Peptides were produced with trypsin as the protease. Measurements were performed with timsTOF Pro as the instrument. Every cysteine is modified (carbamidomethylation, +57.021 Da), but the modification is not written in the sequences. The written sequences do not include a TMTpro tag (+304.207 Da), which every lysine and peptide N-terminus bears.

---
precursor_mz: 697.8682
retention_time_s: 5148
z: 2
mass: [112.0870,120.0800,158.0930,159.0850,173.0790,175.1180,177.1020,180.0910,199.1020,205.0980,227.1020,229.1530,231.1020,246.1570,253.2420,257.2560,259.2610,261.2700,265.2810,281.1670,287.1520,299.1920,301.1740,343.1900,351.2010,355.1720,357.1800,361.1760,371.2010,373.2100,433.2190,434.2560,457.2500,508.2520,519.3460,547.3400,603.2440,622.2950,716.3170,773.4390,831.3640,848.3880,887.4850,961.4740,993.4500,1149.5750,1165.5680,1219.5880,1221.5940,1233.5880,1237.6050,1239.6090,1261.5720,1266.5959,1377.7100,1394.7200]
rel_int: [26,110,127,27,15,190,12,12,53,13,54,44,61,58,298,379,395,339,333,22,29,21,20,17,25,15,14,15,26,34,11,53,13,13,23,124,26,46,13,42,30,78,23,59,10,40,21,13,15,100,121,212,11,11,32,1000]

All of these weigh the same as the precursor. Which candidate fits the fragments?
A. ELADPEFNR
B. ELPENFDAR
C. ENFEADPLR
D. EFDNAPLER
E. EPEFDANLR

Option B, ELPENFDAR.

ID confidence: 99%
Annotated peaks:
* 1394.72 = parent
* 175.12 = y1
* 158.09 = y1-17
* 547.34 = b2
* 120.08 = F immonium
* 848.39 = y7
* 961.47 = y8
* 246.16 = y2
* 434.26 = b1
* 622.30 = y5
* 773.44 = b4
* 1149.58 = b7
* 831.36 = y7-17
* 603.24 = int. PENFD
* 112.09 = R-17 immonium
* 519.35 = a2
* 887.49 = b5
* 508.25 = y4